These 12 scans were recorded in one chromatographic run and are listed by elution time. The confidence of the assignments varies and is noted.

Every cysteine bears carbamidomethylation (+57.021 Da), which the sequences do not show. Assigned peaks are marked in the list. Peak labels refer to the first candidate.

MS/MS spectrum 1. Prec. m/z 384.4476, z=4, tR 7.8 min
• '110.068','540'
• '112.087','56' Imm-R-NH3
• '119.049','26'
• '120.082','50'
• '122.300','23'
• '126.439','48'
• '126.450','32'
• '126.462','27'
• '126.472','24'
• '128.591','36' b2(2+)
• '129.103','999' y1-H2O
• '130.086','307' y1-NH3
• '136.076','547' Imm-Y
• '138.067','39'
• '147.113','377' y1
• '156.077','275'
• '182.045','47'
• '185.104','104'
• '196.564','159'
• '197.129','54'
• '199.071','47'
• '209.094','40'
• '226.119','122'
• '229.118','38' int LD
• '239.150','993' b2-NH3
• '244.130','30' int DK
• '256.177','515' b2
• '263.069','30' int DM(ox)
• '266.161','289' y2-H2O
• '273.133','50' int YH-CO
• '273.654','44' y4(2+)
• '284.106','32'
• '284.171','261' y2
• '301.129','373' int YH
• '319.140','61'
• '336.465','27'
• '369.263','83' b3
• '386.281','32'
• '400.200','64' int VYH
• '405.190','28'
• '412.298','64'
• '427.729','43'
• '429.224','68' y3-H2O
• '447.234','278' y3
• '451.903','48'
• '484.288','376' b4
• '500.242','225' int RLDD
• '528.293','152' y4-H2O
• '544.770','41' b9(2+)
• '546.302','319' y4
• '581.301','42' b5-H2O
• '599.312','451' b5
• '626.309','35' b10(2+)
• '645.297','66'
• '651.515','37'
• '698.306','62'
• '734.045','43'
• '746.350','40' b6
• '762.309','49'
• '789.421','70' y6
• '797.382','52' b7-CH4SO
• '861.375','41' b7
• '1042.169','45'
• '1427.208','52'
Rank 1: VRLDDM(ox)DKVYHK
Reliability: firm
Mass error: +0.2 ppm; Share of listed intensity explained: 76%; Bonds covered: 10 of 11

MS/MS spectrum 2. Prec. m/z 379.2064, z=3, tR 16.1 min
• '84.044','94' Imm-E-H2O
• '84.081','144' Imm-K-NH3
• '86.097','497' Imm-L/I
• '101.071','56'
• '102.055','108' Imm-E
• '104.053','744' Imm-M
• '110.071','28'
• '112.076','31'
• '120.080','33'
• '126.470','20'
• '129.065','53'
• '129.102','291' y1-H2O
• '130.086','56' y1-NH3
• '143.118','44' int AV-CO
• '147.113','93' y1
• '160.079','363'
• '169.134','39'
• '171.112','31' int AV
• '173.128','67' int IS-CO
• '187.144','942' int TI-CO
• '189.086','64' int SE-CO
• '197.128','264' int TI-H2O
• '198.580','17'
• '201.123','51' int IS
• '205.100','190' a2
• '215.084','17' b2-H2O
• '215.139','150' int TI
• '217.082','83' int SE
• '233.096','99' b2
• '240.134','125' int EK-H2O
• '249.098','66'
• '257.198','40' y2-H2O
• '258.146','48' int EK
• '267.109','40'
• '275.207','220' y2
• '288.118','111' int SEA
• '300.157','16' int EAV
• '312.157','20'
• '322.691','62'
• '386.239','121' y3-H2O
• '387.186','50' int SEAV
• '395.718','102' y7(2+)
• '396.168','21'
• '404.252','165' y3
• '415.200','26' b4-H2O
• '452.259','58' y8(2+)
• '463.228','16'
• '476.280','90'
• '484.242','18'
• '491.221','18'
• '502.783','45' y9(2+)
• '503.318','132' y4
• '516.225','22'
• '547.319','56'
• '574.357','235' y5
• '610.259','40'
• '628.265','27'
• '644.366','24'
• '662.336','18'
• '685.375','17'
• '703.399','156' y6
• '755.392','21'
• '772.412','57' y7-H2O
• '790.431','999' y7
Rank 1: MTISEAVEKK
Reliability: firm
Mass error: +1.7 ppm; Share of listed intensity explained: 85%; Bonds covered: 9 of 9

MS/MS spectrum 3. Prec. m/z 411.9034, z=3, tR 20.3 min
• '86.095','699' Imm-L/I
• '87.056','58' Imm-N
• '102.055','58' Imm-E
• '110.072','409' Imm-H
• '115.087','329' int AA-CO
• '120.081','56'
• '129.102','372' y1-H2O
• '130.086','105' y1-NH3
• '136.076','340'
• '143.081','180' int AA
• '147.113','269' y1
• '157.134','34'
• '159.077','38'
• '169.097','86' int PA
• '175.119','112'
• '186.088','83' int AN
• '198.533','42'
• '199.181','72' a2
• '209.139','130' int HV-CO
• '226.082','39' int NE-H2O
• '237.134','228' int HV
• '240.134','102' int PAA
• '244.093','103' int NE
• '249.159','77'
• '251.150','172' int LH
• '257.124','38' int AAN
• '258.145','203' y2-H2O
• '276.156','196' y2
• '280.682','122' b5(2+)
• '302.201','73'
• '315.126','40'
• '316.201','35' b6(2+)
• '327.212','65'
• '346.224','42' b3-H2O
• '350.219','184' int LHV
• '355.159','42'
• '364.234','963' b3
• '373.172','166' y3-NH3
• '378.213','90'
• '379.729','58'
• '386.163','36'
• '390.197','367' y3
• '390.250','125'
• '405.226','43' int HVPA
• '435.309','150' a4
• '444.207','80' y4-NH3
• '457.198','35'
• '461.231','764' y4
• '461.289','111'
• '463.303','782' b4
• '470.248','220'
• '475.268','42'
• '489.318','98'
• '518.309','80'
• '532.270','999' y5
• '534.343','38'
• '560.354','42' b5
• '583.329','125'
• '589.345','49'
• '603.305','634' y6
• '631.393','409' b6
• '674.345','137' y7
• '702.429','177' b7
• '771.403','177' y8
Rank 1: LLHVPAAAANEK
Reliability: firm
Mass error: +0.5 ppm; Share of listed intensity explained: 83%; Bonds covered: 9 of 11

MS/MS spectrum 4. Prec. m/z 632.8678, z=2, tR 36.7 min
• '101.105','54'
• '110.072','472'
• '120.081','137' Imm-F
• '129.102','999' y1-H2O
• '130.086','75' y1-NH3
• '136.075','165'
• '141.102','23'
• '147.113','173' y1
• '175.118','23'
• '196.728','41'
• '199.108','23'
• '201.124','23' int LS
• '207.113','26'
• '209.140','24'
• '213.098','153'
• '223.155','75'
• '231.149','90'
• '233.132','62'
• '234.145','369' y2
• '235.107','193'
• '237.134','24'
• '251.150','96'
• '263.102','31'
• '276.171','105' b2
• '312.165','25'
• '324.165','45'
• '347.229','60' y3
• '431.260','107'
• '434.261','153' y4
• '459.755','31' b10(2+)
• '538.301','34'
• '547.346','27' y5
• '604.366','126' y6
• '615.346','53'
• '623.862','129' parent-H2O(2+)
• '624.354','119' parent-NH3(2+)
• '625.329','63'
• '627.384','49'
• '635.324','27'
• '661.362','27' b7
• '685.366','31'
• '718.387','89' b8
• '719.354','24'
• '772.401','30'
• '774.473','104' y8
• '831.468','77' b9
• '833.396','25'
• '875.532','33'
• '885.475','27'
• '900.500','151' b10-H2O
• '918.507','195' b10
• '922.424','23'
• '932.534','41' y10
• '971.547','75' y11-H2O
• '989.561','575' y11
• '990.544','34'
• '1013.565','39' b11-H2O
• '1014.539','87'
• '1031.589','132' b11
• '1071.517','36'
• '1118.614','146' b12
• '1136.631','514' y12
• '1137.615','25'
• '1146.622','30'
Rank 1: KFGGTGLGLSISK
Reliability: firm
Mass error: +1.9 ppm; Share of listed intensity explained: 66%; Bonds covered: 10 of 12

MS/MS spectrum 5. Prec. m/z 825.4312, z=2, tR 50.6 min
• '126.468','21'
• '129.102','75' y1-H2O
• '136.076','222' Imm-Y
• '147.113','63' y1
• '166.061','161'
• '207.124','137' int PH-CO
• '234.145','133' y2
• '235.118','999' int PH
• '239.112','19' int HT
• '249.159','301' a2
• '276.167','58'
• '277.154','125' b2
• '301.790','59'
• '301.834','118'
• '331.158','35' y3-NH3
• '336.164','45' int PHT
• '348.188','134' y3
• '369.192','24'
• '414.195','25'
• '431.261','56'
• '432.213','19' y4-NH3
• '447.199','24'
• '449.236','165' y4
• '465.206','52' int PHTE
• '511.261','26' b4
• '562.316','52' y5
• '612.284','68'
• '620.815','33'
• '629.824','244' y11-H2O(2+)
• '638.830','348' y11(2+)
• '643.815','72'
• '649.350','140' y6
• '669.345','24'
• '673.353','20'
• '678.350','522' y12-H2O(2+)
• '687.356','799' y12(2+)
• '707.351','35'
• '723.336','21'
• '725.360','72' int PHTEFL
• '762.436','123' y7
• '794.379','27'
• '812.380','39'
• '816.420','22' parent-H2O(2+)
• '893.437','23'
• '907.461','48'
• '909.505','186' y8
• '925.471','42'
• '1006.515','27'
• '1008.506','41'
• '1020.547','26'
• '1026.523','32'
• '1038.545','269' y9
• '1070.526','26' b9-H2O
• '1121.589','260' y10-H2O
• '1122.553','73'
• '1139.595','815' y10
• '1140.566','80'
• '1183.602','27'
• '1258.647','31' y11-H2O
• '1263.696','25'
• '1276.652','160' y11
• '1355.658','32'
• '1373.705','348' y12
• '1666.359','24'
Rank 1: YLPHTEFLSLTNSK
Reliability: firm
Mass error: +1.1 ppm; Share of listed intensity explained: 83%; Bonds covered: 12 of 13

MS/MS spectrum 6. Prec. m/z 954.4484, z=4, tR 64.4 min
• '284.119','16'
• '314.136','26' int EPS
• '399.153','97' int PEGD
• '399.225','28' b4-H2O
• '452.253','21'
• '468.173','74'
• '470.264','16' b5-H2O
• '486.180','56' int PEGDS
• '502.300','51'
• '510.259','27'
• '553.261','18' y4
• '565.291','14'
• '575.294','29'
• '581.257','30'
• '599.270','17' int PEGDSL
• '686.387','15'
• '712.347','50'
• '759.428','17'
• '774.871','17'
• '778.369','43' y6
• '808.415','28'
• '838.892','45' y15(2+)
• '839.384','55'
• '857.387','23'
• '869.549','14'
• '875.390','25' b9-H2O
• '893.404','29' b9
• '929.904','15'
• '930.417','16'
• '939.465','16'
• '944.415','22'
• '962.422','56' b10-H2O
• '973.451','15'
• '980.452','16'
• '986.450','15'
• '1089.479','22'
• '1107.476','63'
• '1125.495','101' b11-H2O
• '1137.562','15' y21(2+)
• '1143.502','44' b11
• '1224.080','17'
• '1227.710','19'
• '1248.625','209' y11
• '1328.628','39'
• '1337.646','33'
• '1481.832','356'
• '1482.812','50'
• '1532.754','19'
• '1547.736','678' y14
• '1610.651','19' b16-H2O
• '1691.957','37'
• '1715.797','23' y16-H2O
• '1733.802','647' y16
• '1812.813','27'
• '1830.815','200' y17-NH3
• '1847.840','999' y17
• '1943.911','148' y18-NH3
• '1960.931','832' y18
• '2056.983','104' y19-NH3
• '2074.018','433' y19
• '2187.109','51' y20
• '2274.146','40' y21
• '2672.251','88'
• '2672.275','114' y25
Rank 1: TLTTASCSASYPEGDSLLLNGEPSDVSGARPQACFR
Reliability: good
Mass error: +1.9 ppm; Share of listed intensity explained: 79%; Bonds covered: 13 of 35

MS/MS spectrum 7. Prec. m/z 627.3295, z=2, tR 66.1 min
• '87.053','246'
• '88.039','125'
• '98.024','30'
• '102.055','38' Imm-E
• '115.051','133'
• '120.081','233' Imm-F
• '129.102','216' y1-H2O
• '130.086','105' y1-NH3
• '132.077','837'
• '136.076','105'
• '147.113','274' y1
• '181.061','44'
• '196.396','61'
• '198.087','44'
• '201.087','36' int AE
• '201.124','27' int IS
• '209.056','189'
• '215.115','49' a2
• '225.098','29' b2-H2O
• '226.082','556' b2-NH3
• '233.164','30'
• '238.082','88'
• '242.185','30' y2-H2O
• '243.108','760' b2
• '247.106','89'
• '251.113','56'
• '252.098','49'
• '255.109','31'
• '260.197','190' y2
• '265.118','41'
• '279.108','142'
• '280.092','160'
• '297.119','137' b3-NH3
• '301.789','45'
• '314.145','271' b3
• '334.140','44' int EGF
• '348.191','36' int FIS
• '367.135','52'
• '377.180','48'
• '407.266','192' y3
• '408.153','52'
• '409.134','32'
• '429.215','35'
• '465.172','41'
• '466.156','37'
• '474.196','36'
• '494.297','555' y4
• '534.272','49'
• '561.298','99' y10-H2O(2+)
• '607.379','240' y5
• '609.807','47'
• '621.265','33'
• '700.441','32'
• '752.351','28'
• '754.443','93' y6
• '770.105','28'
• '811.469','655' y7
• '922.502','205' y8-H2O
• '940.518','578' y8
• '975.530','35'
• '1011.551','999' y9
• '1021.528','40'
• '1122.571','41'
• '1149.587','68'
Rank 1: NQAEGFISFLK
Reliability: firm
Mass error: -0.6 ppm; Share of listed intensity explained: 67%; Bonds covered: 9 of 10

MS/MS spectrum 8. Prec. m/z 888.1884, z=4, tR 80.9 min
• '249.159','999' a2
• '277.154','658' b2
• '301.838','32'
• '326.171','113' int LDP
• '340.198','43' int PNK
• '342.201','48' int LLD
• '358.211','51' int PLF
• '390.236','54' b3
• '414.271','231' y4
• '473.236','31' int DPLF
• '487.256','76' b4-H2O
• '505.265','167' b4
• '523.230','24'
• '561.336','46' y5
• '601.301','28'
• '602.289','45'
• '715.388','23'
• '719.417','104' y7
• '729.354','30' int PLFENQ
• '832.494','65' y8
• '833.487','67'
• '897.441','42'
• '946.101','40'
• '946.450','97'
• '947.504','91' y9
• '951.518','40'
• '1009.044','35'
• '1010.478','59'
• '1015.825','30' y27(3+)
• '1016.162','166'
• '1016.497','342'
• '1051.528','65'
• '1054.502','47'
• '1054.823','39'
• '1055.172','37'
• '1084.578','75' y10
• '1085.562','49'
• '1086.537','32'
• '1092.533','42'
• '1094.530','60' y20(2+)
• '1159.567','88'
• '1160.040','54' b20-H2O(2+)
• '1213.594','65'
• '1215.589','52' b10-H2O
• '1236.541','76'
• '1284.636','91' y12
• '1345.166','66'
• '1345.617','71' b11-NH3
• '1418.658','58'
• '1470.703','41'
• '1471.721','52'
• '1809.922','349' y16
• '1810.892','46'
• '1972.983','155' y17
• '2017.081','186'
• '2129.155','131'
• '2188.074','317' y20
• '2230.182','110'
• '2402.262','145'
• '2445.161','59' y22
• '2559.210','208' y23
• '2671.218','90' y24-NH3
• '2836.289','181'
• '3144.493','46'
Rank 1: YLLDPLFENQESGAYPNKWAEHDLGTFPVAK
Reliability: firm
Mass error: -0.2 ppm; Share of listed intensity explained: 63%; Bonds covered: 15 of 30

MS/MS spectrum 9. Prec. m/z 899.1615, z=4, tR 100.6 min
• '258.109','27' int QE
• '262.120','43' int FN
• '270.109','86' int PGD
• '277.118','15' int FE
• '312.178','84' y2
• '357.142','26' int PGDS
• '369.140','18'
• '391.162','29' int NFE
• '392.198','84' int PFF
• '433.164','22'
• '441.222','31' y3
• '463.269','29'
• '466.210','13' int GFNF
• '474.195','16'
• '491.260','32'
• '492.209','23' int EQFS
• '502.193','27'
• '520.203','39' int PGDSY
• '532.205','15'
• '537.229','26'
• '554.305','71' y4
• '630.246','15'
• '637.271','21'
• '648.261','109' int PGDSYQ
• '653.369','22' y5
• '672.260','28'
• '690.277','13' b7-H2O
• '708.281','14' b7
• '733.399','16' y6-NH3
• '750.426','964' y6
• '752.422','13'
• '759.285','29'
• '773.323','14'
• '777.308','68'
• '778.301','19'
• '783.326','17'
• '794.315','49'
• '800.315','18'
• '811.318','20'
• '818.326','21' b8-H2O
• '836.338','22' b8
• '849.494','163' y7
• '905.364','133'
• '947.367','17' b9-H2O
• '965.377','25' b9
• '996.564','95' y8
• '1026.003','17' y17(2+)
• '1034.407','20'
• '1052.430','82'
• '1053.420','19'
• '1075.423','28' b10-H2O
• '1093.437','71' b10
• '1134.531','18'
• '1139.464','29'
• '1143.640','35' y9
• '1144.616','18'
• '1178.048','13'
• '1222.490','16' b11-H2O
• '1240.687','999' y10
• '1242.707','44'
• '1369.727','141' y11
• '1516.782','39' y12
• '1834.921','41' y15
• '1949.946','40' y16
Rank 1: STPGDSYQEQFSSETDGFNFEPFFVPVLEHR
Reliability: firm
Mass error: +3.1 ppm; Share of listed intensity explained: 80%; Bonds covered: 18 of 30

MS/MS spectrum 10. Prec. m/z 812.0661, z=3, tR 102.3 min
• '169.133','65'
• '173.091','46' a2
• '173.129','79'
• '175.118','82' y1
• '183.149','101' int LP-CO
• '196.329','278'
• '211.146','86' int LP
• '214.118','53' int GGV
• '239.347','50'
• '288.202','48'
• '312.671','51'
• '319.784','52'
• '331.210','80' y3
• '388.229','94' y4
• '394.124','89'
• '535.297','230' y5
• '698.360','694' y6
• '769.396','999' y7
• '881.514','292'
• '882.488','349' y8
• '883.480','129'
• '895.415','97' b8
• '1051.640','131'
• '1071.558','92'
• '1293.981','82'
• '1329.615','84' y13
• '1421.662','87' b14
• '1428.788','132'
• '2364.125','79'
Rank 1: AEGTM(ox)IYLPISDGGMLAYFGGVR
Reliability: good
Mass error: +2.3 ppm; Share of listed intensity explained: 65%; Bonds covered: 10 of 22

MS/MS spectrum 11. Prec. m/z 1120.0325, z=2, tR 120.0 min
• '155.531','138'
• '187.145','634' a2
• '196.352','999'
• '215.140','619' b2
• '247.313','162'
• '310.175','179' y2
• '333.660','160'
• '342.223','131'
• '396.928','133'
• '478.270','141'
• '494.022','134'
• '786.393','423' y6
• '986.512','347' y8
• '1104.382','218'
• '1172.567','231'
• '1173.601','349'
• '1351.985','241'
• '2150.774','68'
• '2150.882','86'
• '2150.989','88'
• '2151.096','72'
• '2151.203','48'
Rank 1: TLTDFSECIWTVFDTIYK
Reliability: tentative

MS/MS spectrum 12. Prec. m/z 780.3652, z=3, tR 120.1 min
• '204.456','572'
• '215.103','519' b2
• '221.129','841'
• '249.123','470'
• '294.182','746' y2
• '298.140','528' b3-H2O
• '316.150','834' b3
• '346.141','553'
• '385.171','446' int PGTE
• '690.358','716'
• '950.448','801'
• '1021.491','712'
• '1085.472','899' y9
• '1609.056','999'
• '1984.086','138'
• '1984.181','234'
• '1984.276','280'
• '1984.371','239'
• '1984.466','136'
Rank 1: VDTFLPGTEFFAEM(ox)AQNMFK
Reliability: tentative
Other contenders: VDTFLPGTEFFAEMAQNM(ox)FK (speculative)
Too few site-determining ions to place the modification firmly.

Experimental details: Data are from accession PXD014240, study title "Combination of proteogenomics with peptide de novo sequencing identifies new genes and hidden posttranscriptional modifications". The origin of the sample is Sordaria macrospora. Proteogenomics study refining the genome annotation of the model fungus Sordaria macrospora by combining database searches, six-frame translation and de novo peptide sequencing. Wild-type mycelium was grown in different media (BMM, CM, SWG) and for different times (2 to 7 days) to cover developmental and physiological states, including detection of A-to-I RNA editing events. Recorded for this sample: strain: R19027 (wild type); genotype: wild type; genome: PRJNA391581; material: mycelium; time: 7 days; medium: BMM liquid medium; method: trypsin digestion, pH 8. Enzymatic digestion was performed using trypsin.